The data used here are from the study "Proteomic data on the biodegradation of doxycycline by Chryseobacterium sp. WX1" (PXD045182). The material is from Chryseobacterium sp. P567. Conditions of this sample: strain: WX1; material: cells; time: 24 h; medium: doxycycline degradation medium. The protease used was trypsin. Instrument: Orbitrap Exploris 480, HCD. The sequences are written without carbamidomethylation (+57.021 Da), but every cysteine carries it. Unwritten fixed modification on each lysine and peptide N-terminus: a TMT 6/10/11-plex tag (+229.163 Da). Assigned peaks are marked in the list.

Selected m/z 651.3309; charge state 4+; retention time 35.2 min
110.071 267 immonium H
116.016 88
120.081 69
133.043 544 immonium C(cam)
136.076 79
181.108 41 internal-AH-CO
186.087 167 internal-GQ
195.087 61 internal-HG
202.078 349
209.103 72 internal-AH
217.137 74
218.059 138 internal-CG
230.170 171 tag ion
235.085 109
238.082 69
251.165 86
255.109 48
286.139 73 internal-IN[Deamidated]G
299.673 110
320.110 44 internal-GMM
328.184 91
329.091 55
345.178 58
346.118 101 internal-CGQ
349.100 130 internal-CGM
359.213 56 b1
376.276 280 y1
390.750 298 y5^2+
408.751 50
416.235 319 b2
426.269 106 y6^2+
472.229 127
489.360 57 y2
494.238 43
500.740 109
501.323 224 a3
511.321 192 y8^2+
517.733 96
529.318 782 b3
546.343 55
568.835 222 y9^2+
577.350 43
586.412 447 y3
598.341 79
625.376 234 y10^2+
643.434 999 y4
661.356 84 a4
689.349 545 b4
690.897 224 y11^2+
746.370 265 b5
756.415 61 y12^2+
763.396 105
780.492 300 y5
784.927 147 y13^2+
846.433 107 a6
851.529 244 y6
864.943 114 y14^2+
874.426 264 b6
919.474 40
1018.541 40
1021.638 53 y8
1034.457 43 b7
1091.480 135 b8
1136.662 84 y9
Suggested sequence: EGICGQCGMMIN[Deamidated]GIAHGPLK (near certain, 99%)
Modified residues: deamidation on N12
Calculated mass: 2601.2941 Da
Error: +0.1 ppm
Intensity explained: 81%
Bonds covered: 18 of 19
Residues the ladder does not order: G13-I14